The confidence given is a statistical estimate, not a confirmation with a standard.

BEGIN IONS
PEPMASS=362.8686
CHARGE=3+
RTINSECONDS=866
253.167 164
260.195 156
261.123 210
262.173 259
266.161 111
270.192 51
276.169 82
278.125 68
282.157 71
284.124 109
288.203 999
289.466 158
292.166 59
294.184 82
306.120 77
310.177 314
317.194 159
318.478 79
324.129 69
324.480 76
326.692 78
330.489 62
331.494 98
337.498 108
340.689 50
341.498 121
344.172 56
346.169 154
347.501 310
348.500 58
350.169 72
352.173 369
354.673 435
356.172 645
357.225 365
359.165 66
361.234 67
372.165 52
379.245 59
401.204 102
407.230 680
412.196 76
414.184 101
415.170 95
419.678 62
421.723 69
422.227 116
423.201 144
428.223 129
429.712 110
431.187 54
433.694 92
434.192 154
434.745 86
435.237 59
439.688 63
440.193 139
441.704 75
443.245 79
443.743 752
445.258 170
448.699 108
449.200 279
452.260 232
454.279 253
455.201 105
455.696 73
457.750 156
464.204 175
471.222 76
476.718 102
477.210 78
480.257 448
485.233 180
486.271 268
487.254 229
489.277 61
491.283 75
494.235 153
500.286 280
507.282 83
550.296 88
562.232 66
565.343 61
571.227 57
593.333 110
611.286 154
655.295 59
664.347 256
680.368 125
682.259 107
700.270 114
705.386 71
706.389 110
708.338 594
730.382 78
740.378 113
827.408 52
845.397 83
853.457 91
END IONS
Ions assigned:
m/z 310.177: y2 +YK
m/z 407.230: y3 +P
m/z 730.382: y6 +PPE
m/z 443.743: y7²⁺ +R
m/z 500.286: y8²⁺ +L
m/z 357.225: b3 +SLR
m/z 454.279: b4 +P
m/z 276.169: b5²⁺ +P
m/z 680.368: b6 +E
m/z 340.689: b6²⁺
m/z 292.166: y2-H2O
m/z 491.283: y8-H2O²⁺
m/z 480.257: internal RPPE
Peptide: SLRPPEPYK (prob. 0.99)
Chemical formula: C50H79N13O14
Theoretical neutral mass: 1085.5869 Da
Protein match: Large ribosomal subunit protein uL6 (rplF, Q1D760)
Location: 159-167
Protein's organism: Myxococcus xanthus
Precursor neutral mass: 1085.584 Da
Order taken from the database: Y8-K9
Apparently also in the isolation window: IKHPGEMFK, charge 3, m/z 362.86; its peaks: y2 294.184, b3 379.245, y5 611.286, y6 708.338, y7 845.397

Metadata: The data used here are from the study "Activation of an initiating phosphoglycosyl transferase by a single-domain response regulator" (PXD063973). The biological material was derived from Myxococcus xanthus DK 1622. Experimental condition: strain: DK1622 background; material: cells. Proteins were proteolysed with trypsin. Instrument = Orbitrap Exploris 480; fragmentation = HCD.